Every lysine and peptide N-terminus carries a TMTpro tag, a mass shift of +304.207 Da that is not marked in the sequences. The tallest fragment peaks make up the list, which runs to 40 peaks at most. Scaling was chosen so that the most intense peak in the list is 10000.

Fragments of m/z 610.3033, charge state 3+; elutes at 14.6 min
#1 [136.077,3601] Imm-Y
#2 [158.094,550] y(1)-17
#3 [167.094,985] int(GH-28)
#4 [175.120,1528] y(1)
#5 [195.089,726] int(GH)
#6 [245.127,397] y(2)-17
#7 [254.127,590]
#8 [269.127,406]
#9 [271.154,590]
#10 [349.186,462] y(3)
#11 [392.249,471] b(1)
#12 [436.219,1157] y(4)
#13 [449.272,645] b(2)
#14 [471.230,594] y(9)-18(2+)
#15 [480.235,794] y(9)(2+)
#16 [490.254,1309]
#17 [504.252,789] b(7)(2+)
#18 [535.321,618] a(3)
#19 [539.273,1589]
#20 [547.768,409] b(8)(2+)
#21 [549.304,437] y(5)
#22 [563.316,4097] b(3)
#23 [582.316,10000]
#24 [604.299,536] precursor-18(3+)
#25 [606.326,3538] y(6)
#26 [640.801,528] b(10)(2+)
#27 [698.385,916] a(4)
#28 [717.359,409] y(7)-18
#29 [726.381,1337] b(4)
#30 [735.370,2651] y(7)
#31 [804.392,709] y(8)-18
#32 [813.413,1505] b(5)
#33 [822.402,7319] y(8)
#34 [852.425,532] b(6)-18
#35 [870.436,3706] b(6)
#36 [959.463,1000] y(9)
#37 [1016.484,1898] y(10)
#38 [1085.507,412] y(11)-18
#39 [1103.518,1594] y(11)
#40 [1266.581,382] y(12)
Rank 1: SGNYSGHSEGISSSR
Confidence: very high
Modifications: only the fixed ones | Calculated monoisotopic mass: 1827.8672 Da | Precursor error: +11.4 ppm | Intensity explained: 77% | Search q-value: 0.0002 | Protein match: Rho GTPase-activating protein 21 (Arhgap21, Q6DFV3) | Location: 343-357 | Species: Mus musculus | Observed mass: 1827.888 Da | Residues the ladder does not order: none

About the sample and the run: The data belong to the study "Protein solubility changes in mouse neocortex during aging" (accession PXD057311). This one is from Mus musculus. Sample details: run type: fraction series; material: neocortex; fraction: basic pH fraction 42. Enzyme used for proteolysis: trypsin. Spectra were acquired by HCD fragmentation; the instrument was Orbitrap Exploris 480.